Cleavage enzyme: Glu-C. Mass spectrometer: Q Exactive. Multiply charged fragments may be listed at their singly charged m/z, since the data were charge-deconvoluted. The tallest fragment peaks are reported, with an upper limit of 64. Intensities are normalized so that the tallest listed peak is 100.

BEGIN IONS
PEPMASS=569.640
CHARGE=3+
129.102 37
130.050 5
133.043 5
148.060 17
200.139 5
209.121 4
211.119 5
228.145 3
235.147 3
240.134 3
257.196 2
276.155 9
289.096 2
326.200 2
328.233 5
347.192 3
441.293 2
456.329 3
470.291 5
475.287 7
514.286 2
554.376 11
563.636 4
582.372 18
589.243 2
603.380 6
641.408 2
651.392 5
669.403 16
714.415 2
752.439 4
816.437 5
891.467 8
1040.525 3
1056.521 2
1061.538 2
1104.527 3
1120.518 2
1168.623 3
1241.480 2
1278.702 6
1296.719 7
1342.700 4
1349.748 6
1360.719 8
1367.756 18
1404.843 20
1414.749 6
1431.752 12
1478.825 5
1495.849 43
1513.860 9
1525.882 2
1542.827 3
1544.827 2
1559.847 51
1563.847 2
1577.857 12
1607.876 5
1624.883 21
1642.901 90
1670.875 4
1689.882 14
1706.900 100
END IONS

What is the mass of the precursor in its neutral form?
By the relation M = (m/z − 1.00728) × 3, M is 1705.898 Da.

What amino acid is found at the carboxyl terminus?
Glutamate, symbol E.

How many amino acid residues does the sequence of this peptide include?
Residues: 14.

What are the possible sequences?
ARLQISM(ox)C(cam)QKKAKE
Est. probability: 0.99
Runners-up: none close

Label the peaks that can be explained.
y1-H2O at 130.050; immonium C(cam) at 133.043; y1 at 148.060; b2-NH3 at 211.119; b2 at 228.145; b4 2+ at 235.147; y2 at 276.155; b6-H2O 2+ at 326.200; int KKA at 328.233; y3 at 347.192; int KKAK at 456.329; y4 at 475.287; a5 at 554.376; p-H2O 3+ at 563.636; b5 at 582.372; y5 at 603.380; a6 at 641.408; b6-H2O at 651.392; b6 at 669.403; y6-NH3 at 714.415; b7-CH4SO at 752.439; b7 at 816.437; y7 at 891.467; b9-CH4SO at 1040.525; y9-CH4SO at 1061.538; b9 at 1104.527; b10-CH4SO at 1168.623; b11-CH4SO at 1296.719; b11-H2O at 1342.700; b11 at 1360.719; b12-CH4SO at 1367.756; b12 at 1431.752; b13-CH4SO at 1495.849; b13-NH3 at 1542.827; b13 at 1559.847; p at 1706.900

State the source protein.
Peptidyl-prolyl cis-trans isomerase FKBP5 (FKBP5, Q13451), residues 387 to 400.